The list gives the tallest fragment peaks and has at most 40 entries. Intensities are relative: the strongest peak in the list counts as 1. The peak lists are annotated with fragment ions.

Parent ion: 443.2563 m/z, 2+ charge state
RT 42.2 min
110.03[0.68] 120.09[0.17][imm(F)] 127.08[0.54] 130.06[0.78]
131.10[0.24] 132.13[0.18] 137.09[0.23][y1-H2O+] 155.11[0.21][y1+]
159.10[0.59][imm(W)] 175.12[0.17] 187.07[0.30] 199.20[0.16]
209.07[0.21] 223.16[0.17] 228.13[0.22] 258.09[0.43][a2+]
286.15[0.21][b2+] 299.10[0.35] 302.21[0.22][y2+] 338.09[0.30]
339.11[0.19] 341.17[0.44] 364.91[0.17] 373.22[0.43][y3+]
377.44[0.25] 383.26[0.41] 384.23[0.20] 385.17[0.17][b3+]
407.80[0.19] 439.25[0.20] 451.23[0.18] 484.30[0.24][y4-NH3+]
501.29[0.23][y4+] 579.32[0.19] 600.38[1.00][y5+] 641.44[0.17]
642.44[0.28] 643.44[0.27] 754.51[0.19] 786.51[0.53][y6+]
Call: VWVQAFK[+8.0142]
Confidence: 0.99
Molecular formula: C38[13C]6H64N8[15N]2O9
Error: -2.2 ppm
Share of listed intensity explained: 38%
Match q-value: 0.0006
Protein: Lysosome-associated membrane glycoprotein 1 (LAMP1, P11279)
Observed mass: 884.498 Da
Stretches of unproven order: none

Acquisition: The specimen is from Homo sapiens. Experimental condition: strain: HEK293 Flp-In T-REx; material: whole cell lysate; medium: SILAC DMEM high glucose with 10% dialyzed FBS; time: 72 h after siRNA transfection; silac mix: TRABD siRNA versus non-targeting siRNA. enzyme=trypsin. Which instrument and fragmentation? Orbitrap Ascend and HCD. MS2 resolution: low (0.5 m/z tolerance).